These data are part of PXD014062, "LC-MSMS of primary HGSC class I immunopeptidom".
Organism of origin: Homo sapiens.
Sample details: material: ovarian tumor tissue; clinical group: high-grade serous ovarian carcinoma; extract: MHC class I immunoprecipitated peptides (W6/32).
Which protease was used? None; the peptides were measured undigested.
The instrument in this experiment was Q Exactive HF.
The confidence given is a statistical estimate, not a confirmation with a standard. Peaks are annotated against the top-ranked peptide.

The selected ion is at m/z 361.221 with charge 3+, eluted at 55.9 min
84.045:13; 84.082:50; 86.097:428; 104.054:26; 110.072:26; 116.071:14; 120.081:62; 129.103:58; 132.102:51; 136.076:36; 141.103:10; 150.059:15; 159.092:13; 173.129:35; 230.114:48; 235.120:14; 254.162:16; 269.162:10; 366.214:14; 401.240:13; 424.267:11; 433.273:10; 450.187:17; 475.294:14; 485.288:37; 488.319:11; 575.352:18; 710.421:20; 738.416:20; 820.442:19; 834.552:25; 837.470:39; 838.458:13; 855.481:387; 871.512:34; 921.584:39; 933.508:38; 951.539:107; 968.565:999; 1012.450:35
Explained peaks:
ion	m/z
y1	132.102
y7	871.512
y8	968.565
y8-17	951.539
b8-17	933.508
internal PR	254.162
imm(E-18)	84.045
imm(L/I)	86.097
ID: IPREQGLRL, more likely than not, 65% or something unlisted, less likely, 35%
Observed mass: 1080.641 Da